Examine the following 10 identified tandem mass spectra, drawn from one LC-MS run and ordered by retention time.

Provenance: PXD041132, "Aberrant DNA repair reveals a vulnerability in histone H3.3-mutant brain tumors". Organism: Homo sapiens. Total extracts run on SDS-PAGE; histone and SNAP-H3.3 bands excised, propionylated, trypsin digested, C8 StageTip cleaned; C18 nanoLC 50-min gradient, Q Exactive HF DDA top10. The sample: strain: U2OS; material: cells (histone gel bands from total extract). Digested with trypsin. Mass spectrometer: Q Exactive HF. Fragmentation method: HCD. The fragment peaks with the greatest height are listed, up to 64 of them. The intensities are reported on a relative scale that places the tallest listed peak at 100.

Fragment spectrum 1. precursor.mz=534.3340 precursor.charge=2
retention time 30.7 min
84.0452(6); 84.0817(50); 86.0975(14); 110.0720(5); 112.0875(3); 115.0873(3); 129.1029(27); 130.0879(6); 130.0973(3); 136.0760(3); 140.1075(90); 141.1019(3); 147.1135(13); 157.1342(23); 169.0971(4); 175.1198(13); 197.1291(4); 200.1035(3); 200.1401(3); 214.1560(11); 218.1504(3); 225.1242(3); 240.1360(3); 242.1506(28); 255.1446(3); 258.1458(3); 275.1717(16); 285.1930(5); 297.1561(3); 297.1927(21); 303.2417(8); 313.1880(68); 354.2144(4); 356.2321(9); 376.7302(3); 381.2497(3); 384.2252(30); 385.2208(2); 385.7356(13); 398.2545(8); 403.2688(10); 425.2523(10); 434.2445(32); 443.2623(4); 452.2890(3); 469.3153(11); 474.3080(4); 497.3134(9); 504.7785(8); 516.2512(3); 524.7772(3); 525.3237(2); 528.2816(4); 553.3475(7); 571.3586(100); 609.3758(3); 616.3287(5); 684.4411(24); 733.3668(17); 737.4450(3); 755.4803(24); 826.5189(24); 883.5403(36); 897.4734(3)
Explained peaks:
| m/z | ion |
|---|---|
| 84.0817 | imm. K-17 |
| 86.0975 | imm. L/I |
| 129.1029 | y_1-18 |
| 130.0879 | y_1-17 |
| 141.1019 | int. PA-28 |
| 147.1135 | y_1 |
| 157.1342 | a_1 |
| 169.0971 | int. PA |
| 200.1035 | int. GAA |
| 200.1401 | y_2-18 |
| 214.1560 | a_2 |
| 218.1504 | y_2 |
| 225.1242 | b_2-17 |
| 242.1506 | b_2 |
| 258.1458 | y_3-17 |
| 275.1717 | y_3 |
| 285.1930 | a_3 |
| 297.1927 | int. PAK |
| 313.1880 | b_3 |
| 354.2144 | int. PAKG |
| 356.2321 | a_4 |
| 384.2252 | b_4 |
| 403.2688 | y_4 |
| 425.2523 | int. PAKGA |
| 469.3153 | a_5 |
| 474.3080 | y_5 |
| 497.3134 | b_5 |
| 525.3237 | p-18^2 |
| 571.3586 | y_6 |
| 684.4411 | y_7 |
| 755.4803 | y_8 |
| 826.5189 | y_9 |
| 883.5403 | y_10 |
Ranked matches:
#1 K[Propionyl]GAAIPAKGAK, fairly confident
#2 [Propionyl]-KGAAIPAKGAK, doubtful

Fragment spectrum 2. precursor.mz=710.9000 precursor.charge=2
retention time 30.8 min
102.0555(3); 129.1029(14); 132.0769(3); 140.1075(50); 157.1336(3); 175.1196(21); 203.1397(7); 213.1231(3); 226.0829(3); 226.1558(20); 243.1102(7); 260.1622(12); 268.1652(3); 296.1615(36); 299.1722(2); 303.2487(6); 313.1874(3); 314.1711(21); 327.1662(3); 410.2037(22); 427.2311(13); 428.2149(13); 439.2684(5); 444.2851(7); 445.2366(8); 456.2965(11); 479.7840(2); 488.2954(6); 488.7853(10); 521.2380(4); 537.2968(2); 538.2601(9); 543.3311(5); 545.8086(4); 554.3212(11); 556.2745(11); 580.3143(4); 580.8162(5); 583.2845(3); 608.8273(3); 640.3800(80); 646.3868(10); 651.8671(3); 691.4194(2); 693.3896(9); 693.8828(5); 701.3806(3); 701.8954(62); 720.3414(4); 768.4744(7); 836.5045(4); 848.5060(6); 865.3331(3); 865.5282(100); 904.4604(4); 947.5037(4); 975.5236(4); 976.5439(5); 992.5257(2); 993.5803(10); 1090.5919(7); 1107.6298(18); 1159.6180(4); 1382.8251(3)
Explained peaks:
| m/z | ion |
|---|---|
| 102.0555 | a_1 |
| 175.1196 | y_1 |
| 226.1558 | int. PK |
| 243.1102 | int. NQ |
| 296.1615 | b_2-18 |
| 299.1722 | int. K[Propionyl]N |
| 313.1874 | int. KPS |
| 314.1711 | b_2 |
| 327.1662 | b_5^2 |
| 410.2037 | b_3-18 |
| 427.2311 | int. K[Propionyl]NQ |
| 428.2149 | b_3 |
| 439.2684 | y_3-17 |
| 456.2965 | y_3 |
| 488.2954 | y_8-18^2 |
| 488.7853 | y_8-17^2 |
| 538.2601 | b_4-18 |
| 543.3311 | y_4 |
| 545.8086 | y_9-17^2 |
| 554.3212 | y_9^2 |
| 556.2745 | b_4 |
| 640.3800 | y_5 |
| 646.3868 | y_10^2 |
| 691.4194 | int. PKPSPK[Propionyl] |
| 701.8954 | p-18^2 |
| 768.4744 | y_6 |
| 848.5060 | y_7-17 |
| 865.5282 | y_7 |
| 947.5037 | b_8-18 |
| 993.5803 | y_8 |
| 1090.5919 | y_9-17 |
| 1107.6298 | y_9 |
Ranked matches:
#1 EK[Propionyl]NQPKPSPK[Propionyl]R, fairly confident

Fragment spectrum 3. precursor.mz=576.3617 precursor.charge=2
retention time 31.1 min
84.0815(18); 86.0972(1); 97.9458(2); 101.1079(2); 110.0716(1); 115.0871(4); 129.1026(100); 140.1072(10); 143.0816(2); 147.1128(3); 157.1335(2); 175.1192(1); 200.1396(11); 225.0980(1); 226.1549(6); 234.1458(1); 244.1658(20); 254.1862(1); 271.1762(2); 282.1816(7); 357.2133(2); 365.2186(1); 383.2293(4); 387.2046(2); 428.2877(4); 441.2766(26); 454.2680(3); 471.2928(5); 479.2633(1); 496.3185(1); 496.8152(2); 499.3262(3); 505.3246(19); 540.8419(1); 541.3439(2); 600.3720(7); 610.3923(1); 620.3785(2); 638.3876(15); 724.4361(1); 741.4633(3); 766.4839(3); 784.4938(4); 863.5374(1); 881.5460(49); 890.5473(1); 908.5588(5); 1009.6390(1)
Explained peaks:
| m/z | ion |
|---|---|
| 84.0815 | imm. K-17 |
| 101.1079 | imm. K |
| 115.0871 | a_2 |
| 129.1026 | y_1-18 |
| 143.0816 | b_2 |
| 147.1128 | y_1 |
| 200.1396 | int. AK |
| 226.1549 | y_2-18 |
| 244.1658 | y_2 |
| 254.1862 | int. PK[Propionyl]-28 |
| 271.1762 | b_3 |
| 282.1816 | int. PK[Propionyl] |
| 357.2133 | int. K[Propionyl]TA |
| 365.2186 | int. PK[Propionyl]T-18 |
| 383.2293 | int. PK[Propionyl]T |
| 428.2877 | y_3 |
| 441.2766 | y_7^2 |
| 454.2680 | int. PK[Propionyl]TA |
| 496.3185 | y_8-18^2 |
| 496.8152 | y_8-17^2 |
| 499.3262 | y_4 |
| 505.3246 | y_8^2 |
| 540.8419 | y_9^2 |
| 541.3439 | y_9^2 13C |
| 600.3720 | y_5 |
| 638.3876 | int. PK[Propionyl]TAK[Propionyl] |
| 724.4361 | b_7 |
| 766.4839 | y_6-18 |
| 784.4938 | y_6 |
| 863.5374 | y_7-18 |
| 881.5460 | y_7 |
| 890.5473 | b_8-18 |
| 908.5588 | b_8 |
| 1009.6390 | y_8 |
Ranked matches:
#1 AAKPK[Propionyl]TAK[Propionyl]PK, fairly confident

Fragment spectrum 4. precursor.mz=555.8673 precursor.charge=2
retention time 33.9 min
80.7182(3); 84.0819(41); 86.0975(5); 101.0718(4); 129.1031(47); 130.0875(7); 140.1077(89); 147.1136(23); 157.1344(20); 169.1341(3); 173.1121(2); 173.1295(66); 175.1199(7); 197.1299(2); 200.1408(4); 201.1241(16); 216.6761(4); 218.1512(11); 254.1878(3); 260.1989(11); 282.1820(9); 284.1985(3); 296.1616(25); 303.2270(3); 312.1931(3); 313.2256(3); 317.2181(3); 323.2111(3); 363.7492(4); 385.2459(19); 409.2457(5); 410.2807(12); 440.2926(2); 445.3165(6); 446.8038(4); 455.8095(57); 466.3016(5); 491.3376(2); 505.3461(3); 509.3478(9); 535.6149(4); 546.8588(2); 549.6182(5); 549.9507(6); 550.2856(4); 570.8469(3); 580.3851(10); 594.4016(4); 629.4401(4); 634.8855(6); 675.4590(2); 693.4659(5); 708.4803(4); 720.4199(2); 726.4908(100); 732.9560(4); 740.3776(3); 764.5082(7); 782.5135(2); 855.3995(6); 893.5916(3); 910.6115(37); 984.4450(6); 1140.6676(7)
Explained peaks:
| m/z | ion |
|---|---|
| 84.0819 | imm. K-17 |
| 129.1031 | y_1-18 |
| 130.0875 | y_1-17 |
| 147.1136 | y_1 |
| 173.1295 | a_2 |
| 200.1408 | y_2-18 |
| 201.1241 | b_2 |
| 218.1512 | y_2 |
| 254.1878 | int. K[Propionyl]P-28 |
| 282.1820 | int. K[Propionyl]P |
| 284.1985 | int. VK[Propionyl] |
| 313.2256 | int. K[Propionyl]K |
| 317.2181 | y_3 |
| 363.7492 | y_6^2 |
| 385.2459 | b_3 |
| 410.2807 | int. PK[Propionyl]K |
| 445.3165 | y_4 |
| 455.8095 | y_7^2 |
| 466.3016 | int. K[Propionyl]PK[Propionyl] |
| 505.3461 | y_8^2 |
| 509.3478 | int. PK[Propionyl]KV |
| 546.8588 | p-18^2 |
| 580.3851 | int. PK[Propionyl]KVA |
| 594.4016 | int. K[Propionyl]PK[Propionyl]K |
| 629.4401 | y_5 |
| 726.4908 | y_6 |
| 893.5916 | b_7 |
| 910.6115 | y_7 |
Ranked matches:
#1 TVK[Propionyl]PK[Propionyl]KVAK, fairly confident

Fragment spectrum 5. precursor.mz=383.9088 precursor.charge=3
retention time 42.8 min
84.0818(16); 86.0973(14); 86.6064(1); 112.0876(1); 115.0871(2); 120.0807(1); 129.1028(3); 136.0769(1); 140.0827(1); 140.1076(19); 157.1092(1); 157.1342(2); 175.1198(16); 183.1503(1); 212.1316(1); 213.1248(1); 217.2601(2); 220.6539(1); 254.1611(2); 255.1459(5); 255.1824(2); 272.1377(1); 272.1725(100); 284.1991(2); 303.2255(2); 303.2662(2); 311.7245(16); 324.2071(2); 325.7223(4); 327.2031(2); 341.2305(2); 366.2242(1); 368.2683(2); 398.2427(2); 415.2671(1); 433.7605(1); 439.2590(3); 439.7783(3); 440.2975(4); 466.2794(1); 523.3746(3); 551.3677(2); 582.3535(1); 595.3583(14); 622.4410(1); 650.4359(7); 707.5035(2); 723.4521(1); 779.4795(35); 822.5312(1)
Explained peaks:
| m/z | ion |
|---|---|
| 86.0973 | imm. L/I |
| 112.0876 | imm. R-17 |
| 157.1092 | y_1-18 |
| 175.1198 | y_1 |
| 220.6539 | b_3^2 |
| 254.1611 | y_2-18 |
| 255.1459 | y_2-17 |
| 272.1725 | y_2 |
| 284.1991 | b_2 |
| 325.7223 | b_5^2 |
| 341.2305 | int. K[Propionyl]R |
| 433.7605 | y_7^2 |
| 439.2590 | int. PLLD |
| 439.7783 | b_7^2 |
| 440.2975 | b_3 |
| 551.3677 | int. K[Propionyl]RPL |
| 595.3583 | y_5-18 |
| 622.4410 | a_5 |
| 650.4359 | b_5 |
Ranked matches:
#1 VK[Propionyl]RPLLDPR, fairly confident

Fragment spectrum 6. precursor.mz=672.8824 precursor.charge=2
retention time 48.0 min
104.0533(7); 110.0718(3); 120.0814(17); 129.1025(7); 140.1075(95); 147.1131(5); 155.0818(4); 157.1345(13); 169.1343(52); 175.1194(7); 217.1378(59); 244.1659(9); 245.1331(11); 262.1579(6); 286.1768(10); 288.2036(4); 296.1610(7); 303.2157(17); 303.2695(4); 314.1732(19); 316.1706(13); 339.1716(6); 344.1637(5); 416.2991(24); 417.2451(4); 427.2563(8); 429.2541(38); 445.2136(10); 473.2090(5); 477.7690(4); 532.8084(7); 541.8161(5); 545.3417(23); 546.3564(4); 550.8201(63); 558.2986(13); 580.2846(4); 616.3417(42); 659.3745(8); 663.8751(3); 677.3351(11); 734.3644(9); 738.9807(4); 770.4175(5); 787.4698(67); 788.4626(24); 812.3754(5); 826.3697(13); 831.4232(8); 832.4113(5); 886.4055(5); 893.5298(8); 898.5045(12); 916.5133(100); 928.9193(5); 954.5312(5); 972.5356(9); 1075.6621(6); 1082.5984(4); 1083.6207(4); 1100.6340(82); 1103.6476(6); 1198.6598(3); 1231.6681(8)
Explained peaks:
| m/z | ion |
|---|---|
| 104.0533 | imm. M |
| 129.1025 | y_1-18 |
| 147.1131 | y_1 |
| 217.1378 | a_2 |
| 245.1331 | b_2 |
| 286.1768 | int. K[Propionyl]E-28 |
| 296.1610 | int. K[Propionyl]E-18 |
| 303.2157 | y_2 |
| 314.1732 | int. K[Propionyl]E |
| 316.1706 | int. MK[Propionyl] |
| 416.2991 | y_3 |
| 427.2563 | int. K[Propionyl]EL |
| 429.2541 | b_3 |
| 445.2136 | int. MK[Propionyl]E |
| 541.8161 | y_8-18^2 |
| 545.3417 | y_4 |
| 550.8201 | y_8^2 |
| 558.2986 | b_4 |
| 616.3417 | y_9^2 |
| 663.8751 | p-18^2 |
| 787.4698 | y_6 |
| 898.5045 | y_7-18 |
| 916.5133 | y_7 |
| 1100.6340 | y_8 |
| 1198.6598 | b_9 |
| 1231.6681 | y_9 |
Ranked matches:
#1 LMK[Propionyl]ELEEIRK, fairly confident

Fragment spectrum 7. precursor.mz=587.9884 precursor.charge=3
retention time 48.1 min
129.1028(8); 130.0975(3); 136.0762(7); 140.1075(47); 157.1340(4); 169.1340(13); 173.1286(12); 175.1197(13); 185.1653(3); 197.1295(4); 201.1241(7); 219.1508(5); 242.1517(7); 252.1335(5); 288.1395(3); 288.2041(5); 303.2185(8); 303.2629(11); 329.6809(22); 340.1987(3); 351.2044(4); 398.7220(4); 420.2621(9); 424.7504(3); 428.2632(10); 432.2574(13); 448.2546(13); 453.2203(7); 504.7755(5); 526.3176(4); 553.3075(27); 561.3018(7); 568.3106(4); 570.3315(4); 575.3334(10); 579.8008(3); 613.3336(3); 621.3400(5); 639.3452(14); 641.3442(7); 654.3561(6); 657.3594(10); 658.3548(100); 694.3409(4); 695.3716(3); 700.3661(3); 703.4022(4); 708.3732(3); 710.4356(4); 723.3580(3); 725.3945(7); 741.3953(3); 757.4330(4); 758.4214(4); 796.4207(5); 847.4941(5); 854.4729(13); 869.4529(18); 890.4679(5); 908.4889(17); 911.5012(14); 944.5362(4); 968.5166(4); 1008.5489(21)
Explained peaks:
| m/z | ion |
|---|---|
| 169.1340 | int. PV-28 |
| 173.1286 | a_2 |
| 175.1197 | y_1 |
| 197.1295 | int. PV |
| 201.1241 | b_2 |
| 242.1517 | int. GK[Propionyl] |
| 252.1335 | int. PPG |
| 288.2041 | y_2 |
| 329.6809 | y_6^2 |
| 351.2044 | int. PGPV |
| 432.2574 | y_4 |
| 448.2546 | int. PPGPV |
| 504.7755 | y_10^2 |
| 553.3075 | y_11^2 |
| 561.3018 | y_5 |
| 568.3106 | b_6-18 |
| 639.3452 | b_7-18 |
| 657.3594 | b_7 |
| 658.3548 | y_6 |
| 854.4729 | y_8 |
| 890.4679 | b_10-18 |
| 908.4889 | b_10 |
| 911.5012 | y_9 |
| 1008.5489 | y_10 |
Ranked matches:
#1 SLGK[Propionyl]GSAPPGPVPEGSIR, fairly confident

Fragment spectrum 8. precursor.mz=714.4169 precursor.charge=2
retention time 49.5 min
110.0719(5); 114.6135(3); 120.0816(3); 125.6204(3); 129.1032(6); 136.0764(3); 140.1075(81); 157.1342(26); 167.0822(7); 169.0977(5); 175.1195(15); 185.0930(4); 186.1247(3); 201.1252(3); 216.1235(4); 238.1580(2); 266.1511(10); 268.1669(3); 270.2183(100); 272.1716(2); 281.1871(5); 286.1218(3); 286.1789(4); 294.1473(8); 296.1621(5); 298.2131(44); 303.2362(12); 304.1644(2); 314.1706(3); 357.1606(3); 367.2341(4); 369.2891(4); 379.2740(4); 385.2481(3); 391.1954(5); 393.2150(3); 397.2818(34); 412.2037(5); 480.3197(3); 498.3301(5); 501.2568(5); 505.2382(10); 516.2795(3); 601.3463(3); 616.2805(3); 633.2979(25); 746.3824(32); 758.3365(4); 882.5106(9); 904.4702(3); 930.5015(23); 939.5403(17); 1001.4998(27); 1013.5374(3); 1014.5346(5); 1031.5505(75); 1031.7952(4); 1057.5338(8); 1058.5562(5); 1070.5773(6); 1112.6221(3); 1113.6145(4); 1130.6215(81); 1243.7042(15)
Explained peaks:
| m/z | ion |
|---|---|
| 157.1342 | a_1 |
| 175.1195 | y_1 |
| 201.1252 | int. VT |
| 268.1669 | int. TK[Propionyl]-18 |
| 270.2183 | a_2 |
| 281.1871 | b_2-17 |
| 286.1789 | int. TK[Propionyl] |
| 298.2131 | b_2 |
| 304.1644 | y_2 |
| 367.2341 | int. VTK[Propionyl]-18 |
| 369.2891 | a_3 |
| 379.2740 | b_3-18 |
| 385.2481 | int. VTK[Propionyl] |
| 391.1954 | y_3 |
| 397.2818 | b_3 |
| 480.3197 | b_4-18 |
| 498.3301 | b_4 |
| 505.2382 | y_4 |
| 516.2795 | y_8^2 |
| 633.2979 | y_5 |
| 746.3824 | y_6 |
| 930.5015 | y_7 |
| 1013.5374 | y_8-18 |
| 1031.5505 | y_8 |
| 1130.6215 | y_9 |
| 1243.7042 | y_10 |
Ranked matches:
#1 K[Propionyl]LVTK[Propionyl]LQNSER, fairly confident

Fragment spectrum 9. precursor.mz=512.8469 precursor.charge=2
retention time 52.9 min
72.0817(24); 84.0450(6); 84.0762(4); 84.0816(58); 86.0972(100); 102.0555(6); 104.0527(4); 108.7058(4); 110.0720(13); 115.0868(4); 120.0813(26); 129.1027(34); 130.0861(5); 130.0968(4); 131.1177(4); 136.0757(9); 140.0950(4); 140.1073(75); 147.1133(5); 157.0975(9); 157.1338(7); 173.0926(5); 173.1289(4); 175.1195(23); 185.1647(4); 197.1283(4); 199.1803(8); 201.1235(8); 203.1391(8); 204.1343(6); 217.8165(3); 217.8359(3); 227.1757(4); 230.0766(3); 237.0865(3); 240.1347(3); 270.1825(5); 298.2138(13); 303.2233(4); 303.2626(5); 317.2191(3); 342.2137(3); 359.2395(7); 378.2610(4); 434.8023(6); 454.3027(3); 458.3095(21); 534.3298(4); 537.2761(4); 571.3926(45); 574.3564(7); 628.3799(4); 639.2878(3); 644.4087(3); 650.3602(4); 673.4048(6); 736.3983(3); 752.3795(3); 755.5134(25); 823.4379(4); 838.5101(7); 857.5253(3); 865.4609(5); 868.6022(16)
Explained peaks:
| m/z | ion |
|---|---|
| 72.0817 | imm. V |
| 86.0972 | imm. L/I |
| 129.1027 | a_2 |
| 157.0975 | b_2 |
| 175.1195 | y_1 |
| 270.1825 | b_3 |
| 298.2138 | int. LK[Propionyl] |
| 342.2137 | y_2-17 |
| 359.2395 | y_2 |
| 378.2610 | y_5^2 |
| 434.8023 | y_6^2 |
| 454.3027 | b_4 |
| 458.3095 | y_3 |
| 571.3926 | y_4 |
| 755.5134 | y_5 |
| 868.6022 | y_6 |
Ranked matches:
#1 GVLK[Propionyl]IVK[Propionyl]R, fairly confident

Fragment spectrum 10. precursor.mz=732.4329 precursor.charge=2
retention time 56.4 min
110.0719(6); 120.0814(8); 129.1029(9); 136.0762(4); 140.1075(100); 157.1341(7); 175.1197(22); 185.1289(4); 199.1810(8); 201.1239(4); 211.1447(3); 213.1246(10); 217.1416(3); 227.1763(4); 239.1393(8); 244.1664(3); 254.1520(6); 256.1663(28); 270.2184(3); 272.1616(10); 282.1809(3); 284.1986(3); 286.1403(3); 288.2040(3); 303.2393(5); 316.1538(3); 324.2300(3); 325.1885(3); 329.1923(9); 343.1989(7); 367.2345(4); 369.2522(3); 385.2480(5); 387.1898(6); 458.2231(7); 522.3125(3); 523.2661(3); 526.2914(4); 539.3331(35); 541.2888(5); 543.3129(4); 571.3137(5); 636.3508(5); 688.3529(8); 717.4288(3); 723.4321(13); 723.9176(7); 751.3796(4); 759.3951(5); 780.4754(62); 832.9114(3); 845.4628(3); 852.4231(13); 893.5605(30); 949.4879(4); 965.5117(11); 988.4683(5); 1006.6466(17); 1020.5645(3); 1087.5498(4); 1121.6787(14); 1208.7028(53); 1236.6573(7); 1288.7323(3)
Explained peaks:
| m/z | ion |
|---|---|
| 175.1197 | y_1 |
| 199.1810 | int. LL-28 |
| 211.1447 | int. PL |
| 227.1763 | int. LL |
| 239.1393 | b_2-17 |
| 244.1664 | int. K[Propionyl]S-28 |
| 254.1520 | int. K[Propionyl]S-18 |
| 256.1663 | b_2 |
| 272.1616 | int. K[Propionyl]S |
| 282.1809 | int. K[Propionyl]P |
| 284.1986 | int. LLG |
| 316.1538 | int. SDL |
| 325.1885 | b_3-18 |
| 329.1923 | y_3 |
| 343.1989 | b_3 |
| 387.1898 | int. K[Propionyl]SD |
| 458.2231 | b_4 |
| 539.3331 | y_5 |
| 543.3129 | a_5 |
| 571.3137 | b_5 |
| 723.4321 | p-18^2 |
| 723.9176 | p-17^2 |
| 780.4754 | y_7 |
| 893.5605 | y_8 |
| 1006.6466 | y_9 |
| 1121.6787 | y_10 |
| 1208.7028 | y_11 |
Ranked matches:
#1 AK[Propionyl]SDLLGK[Propionyl]PLGPR, fairly confident